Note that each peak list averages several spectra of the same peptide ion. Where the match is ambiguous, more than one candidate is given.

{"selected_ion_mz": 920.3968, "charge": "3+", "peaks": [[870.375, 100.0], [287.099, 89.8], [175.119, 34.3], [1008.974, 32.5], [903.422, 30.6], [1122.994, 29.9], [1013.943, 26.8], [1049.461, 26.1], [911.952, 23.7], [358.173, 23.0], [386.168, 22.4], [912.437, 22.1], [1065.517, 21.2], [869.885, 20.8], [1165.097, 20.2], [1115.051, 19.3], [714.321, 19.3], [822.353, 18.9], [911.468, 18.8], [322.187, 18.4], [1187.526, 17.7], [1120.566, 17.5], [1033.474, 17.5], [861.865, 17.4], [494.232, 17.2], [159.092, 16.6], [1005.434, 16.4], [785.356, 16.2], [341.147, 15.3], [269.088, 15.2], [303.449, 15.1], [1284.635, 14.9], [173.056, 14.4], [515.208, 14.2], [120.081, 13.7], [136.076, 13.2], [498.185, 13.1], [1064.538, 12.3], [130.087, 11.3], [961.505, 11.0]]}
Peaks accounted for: 175.119 y1+, 494.232 y4+, 714.321 y6+, 785.356 y7+, 1033.474 y9+, 870.375 y15++, 1013.943 y17++, 1049.461 y18++, 1122.994 y19++, 1187.526 y20++, 173.056 b2+, 287.099 b3+, 386.168 b4+, 515.208 b5+, 861.865 y15-NH3++, 1005.434 y17-NH3++, 269.088 b3-H2O+, 498.185 b5-NH3+, 358.173 a4+, 120.081 imm. F, 136.076 imm. Y, 159.092 imm. W
Ranking: {"DGNVEFAWTPNQN[Deamidated]HDFTAGYGFDR": "tentative, 55%", "DGNVEFAWTPN[Deamidated]QNHDFTAGYGFDR": "tentative, 45%"}
These differ only in where the modification sits.
From protein: Colicin I receptor (cirA, P17315)
Species: Escherichia coli

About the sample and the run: The sample was prepared from Escherichia coli. These are HCD spectra.